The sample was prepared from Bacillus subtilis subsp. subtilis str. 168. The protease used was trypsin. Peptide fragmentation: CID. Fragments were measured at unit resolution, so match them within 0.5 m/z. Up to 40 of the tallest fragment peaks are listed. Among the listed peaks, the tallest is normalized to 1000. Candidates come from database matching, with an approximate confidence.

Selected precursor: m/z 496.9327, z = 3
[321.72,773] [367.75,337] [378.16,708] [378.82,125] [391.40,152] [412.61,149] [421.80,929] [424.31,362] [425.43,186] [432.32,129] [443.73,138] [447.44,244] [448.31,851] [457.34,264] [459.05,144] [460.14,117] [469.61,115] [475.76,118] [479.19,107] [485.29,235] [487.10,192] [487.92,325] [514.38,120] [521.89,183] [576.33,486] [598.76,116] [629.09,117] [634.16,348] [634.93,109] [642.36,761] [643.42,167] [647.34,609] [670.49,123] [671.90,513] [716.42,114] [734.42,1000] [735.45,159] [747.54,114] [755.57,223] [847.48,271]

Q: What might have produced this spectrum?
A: M(ox)RPLQISAETAQK
Match probability: 99%

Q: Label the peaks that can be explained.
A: 321.72 b5++; 367.75 y7++; 378.16 b6++; 421.80 b7++; 424.31 y8++; 448.31 y12+++ or b8-H2O++; 457.34 b8++; 514.38 b4+; 521.89 b9++; 576.33 y5+; 642.36 b5+; 643.42 b5+ 13C; 647.34 y6+; 716.42 y7-H2O+; 734.42 y7+; 735.45 y7+ 13C; 755.57 b6+; 847.48 y8+

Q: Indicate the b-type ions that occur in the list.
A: b4, b5, b6, b7, b8 and b9.

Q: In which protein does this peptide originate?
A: Uncharacterized protein YycC (yycC, P37481), residues 1 to 13.